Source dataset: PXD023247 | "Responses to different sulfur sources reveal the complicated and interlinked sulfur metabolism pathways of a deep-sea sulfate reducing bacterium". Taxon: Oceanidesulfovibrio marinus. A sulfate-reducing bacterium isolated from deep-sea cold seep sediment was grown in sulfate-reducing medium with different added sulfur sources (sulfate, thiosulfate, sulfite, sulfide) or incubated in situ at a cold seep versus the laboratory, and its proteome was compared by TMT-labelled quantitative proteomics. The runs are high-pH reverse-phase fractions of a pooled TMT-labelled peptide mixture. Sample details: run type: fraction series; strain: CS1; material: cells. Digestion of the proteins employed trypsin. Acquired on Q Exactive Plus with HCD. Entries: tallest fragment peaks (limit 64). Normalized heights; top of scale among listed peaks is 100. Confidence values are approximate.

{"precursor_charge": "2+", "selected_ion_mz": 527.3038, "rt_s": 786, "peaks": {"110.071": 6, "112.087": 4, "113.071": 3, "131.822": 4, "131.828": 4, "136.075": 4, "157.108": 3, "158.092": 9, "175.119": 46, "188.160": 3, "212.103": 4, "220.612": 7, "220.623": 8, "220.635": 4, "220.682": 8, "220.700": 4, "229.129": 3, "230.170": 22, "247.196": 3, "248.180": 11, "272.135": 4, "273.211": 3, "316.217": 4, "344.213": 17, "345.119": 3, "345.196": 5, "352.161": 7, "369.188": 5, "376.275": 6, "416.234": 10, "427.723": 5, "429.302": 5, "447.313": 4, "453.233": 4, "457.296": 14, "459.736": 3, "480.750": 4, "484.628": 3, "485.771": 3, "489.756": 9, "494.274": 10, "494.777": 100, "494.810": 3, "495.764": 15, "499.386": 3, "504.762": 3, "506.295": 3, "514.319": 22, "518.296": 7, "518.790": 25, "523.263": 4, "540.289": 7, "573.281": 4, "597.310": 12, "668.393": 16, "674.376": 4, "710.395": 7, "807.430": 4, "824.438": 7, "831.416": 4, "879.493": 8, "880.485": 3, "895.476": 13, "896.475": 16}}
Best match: (+229.16)-NLGPGPNR
Probability correct: 98%
Modifications: a TMT 6/10/11-plex tag on the N-terminus
Molecular formula: C42[13C]4H77N14[15N]O13
Precursor mass error: +0.1 ppm
Matched intensity: 43%
Bonds covered: 5 of 7
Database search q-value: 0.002
Observed mass: 1052.593 Da
Residues whose order the peaks leave open: P4-G5, P6-N7
Ions assigned: 175.12 (y1); 518.79 (p-NH3++); 230.17 (intact tag); 514.32 (b3); 344.21 (b1); 668.39 (b5); 457.30 (b2); 597.31 (y6); 158.09 (y1-NH3); 879.49 (b7); 518.30 (p-H2O++); 710.40 (y7); 540.29 (y5); 369.19 (y3-NH3); 429.30 (a2); 112.09 (imm. R-NH3); 523.26 (y5-NH3); 272.14 (y2-NH3); 212.10 (int GPG); 316.22 (a1); 157.11 (y1-H2O)